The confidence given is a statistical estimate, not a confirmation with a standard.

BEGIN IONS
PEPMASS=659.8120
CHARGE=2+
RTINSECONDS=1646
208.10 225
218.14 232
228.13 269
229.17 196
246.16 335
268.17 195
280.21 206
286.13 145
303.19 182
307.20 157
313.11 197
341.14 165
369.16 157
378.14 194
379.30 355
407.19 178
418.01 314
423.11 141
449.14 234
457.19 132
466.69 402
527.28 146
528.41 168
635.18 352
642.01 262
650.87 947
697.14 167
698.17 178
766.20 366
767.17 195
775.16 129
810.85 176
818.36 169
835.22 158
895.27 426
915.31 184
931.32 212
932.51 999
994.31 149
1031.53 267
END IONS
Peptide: QPVVEMGEAC(cam)AK (prob. 99%)
Error: +2.8 ppm; Backbone bonds with an ion: 7 of 11; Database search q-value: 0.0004; Taxon: Bacillus subtilis; Observed mass: 1317.609 Da
Fragment assignments: 218.14 = y2, 378.14 = y3, 449.14 = y4, 635.18 = y6, 766.20 = y7, 895.27 = y8, 994.31 = y9, 208.10 = b2-H2O, 307.20 = b3-H2O, 407.19 = b4-NH3, 650.87 = precursor-H2O(2+), 767.17 = y7 13C

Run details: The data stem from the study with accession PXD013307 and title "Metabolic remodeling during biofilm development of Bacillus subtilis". Biological source: Bacillus subtilis subsp. subtilis NCIB 3610 = ATCC 6051 = DSM 10. Digestion protease: trypsin. Fragmentation: HCD. MS2 resolution: low (0.5 m/z tolerance).